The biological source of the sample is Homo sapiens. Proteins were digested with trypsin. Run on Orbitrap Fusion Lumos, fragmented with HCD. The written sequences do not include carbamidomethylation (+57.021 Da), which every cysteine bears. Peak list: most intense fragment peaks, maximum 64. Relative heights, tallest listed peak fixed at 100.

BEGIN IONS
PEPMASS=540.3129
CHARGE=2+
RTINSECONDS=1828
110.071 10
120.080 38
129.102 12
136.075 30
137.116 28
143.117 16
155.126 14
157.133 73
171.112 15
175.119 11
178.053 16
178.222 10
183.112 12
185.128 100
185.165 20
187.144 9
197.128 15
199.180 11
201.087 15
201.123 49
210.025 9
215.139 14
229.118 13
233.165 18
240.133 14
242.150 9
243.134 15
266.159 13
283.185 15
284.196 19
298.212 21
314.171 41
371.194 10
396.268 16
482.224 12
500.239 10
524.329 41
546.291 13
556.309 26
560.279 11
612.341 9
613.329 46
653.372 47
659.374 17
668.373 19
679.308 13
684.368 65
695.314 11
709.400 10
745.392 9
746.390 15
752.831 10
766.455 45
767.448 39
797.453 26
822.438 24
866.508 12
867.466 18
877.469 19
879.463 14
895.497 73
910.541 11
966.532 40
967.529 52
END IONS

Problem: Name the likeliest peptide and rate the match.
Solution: LAELEGALQK[+8.0142] - 0.99

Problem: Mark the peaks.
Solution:
137.116: y1-H2O
155.126: y1
157.133: a2
185.128: b2
201.087: AE internal
215.139: EL-CO internal
242.150: LQ internal
243.134: EL internal
266.159: y2-NH3
283.185: y2
314.171: b3
371.194: LEGA internal
396.268: y3
524.329: y5
653.372: y6
766.455: y7
895.497: y8
966.532: y9